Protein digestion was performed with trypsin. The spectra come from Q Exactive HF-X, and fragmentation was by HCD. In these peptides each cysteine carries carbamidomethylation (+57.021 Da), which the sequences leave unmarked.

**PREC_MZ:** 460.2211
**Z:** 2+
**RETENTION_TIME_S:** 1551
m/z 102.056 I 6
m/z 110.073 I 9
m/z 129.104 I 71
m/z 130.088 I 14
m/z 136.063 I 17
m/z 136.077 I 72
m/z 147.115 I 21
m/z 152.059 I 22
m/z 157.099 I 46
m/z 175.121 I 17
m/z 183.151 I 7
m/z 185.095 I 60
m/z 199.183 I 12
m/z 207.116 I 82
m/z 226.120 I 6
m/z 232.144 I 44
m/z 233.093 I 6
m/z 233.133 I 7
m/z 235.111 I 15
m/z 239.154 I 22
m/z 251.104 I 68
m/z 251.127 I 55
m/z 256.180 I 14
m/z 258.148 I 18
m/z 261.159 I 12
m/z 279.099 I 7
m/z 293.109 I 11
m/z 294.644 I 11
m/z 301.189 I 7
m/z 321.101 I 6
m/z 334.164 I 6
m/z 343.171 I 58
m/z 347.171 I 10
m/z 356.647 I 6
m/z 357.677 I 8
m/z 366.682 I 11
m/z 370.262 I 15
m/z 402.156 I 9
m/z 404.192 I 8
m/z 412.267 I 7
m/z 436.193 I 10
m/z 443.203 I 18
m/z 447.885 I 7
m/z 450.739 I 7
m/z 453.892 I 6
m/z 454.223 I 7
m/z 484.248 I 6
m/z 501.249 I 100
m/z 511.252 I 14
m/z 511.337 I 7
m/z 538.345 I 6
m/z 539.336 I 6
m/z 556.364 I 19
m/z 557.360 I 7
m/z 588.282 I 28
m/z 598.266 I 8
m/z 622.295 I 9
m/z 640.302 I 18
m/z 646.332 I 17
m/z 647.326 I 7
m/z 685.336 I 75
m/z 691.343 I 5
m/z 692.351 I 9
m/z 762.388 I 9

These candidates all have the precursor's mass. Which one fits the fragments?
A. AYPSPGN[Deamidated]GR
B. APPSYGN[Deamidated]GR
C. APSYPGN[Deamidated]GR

Choose A, AYPSPGN[Deamidated]GR. Count of matched b and y ions: 11 for A, 4 for B and 6 for C.

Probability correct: 99%
Annotation:
501.249	y5
207.116	a2
685.336	y7
136.077	imm Y
185.095	int(PS)
343.171	y7 2+
251.127	y5 2+
157.099	int(PS-CO)
232.144	y2
588.282	y6
175.121	y1
235.111	b2
294.644	y6 2+
347.171	y3
404.192	y4
334.164	y7-H2O 2+